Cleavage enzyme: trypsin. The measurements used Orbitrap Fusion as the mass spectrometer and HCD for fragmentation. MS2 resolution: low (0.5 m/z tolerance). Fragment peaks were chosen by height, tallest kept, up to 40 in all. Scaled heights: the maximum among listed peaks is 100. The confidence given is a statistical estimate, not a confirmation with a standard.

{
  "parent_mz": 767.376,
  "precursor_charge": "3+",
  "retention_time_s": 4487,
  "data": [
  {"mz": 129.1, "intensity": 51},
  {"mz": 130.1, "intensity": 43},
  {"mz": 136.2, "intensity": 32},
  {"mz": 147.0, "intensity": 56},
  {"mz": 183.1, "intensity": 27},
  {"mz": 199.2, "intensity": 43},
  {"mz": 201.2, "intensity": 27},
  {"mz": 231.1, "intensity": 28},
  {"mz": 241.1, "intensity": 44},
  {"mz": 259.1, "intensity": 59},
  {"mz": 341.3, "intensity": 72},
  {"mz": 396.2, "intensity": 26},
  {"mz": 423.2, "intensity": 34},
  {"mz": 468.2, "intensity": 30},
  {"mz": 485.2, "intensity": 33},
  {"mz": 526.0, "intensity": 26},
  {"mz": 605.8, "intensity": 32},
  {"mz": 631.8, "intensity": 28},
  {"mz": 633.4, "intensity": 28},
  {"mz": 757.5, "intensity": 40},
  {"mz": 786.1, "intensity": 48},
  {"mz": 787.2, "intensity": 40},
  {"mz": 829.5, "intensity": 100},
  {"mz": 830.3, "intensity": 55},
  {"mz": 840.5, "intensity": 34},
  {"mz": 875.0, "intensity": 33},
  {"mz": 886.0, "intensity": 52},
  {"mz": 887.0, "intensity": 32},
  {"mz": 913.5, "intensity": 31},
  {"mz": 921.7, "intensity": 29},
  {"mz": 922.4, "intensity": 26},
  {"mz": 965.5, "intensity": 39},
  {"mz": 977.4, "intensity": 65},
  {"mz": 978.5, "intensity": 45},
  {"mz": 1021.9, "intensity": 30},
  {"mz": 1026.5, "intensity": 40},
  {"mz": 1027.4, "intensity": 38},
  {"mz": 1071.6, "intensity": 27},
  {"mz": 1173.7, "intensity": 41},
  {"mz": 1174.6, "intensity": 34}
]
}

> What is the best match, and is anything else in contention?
{"EELSAISGPNEFGEFYNRLK": 0.99}

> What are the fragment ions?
{"829.5": "y14(2+)", "259.1": "b2", "147.0": "y1", "886.0": "y15(2+) or b16(2+)", "129.1": "y1-H2O", "786.1": "y13(2+)", "1173.7": "y9", "757.5": "y12(2+)", "1026.5": "y8", "1174.6": "y9 isotope", "840.5": "y6", "485.2": "y7(2+)", "136.2": "imm Y", "1021.9": "y18(2+)", "921.7": "y16(2+)", "231.1": "a2"}

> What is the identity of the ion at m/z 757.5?
Assignment for m/z 757.5: y12(2+), i.e. the last 12 residues (PNEFGEFYNRLK), charge 2+.